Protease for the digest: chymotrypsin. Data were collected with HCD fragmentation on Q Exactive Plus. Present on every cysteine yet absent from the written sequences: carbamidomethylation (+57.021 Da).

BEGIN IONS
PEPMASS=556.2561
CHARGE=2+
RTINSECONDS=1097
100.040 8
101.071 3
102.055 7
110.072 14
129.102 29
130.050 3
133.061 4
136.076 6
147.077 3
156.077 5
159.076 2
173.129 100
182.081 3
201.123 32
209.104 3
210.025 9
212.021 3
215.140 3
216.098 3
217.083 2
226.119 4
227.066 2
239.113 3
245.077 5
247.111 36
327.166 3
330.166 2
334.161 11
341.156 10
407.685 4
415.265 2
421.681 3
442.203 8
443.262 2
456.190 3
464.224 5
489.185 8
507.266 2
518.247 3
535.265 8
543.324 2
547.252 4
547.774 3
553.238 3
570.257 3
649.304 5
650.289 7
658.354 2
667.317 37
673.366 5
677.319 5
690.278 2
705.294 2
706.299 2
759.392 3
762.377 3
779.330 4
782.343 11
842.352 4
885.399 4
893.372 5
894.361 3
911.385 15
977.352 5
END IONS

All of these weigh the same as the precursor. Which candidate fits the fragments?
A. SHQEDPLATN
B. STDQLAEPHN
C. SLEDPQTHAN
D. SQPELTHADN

Option C. b and y ions with a match: 1 for A, 1 for B, 11 for C and 3 for D.

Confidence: secure
Fragment matches: 173.129 -> a2, 667.317 -> y6, 201.123 -> b2, 911.385 -> y8, 110.072 -> immonium H, 782.343 -> y7, 334.161 -> y6^2, 341.156 -> y3, 442.203 -> y4, 535.265 -> internal-PQTHA, 650.289 -> y6-NH3, 102.055 -> immonium E, 464.224 -> internal-PQTH, 893.372 -> y8-H2O, 649.304 -> y6-H2O, 245.077 -> internal-ED, 226.119 -> internal-PQ, 133.061 -> y1, 547.252 -> precursor-H2O^2, 209.104 -> internal-HA, 101.071 -> immonium Q, 553.238 -> y5-NH3, 456.190 -> y8^2, 239.113 -> internal-TH, 570.257 -> y5, 894.361 -> y8-NH3, 327.166 -> internal-PQT, 330.166 -> b3, 217.083 -> internal-ED-CO, 227.066 -> internal-ED-H2O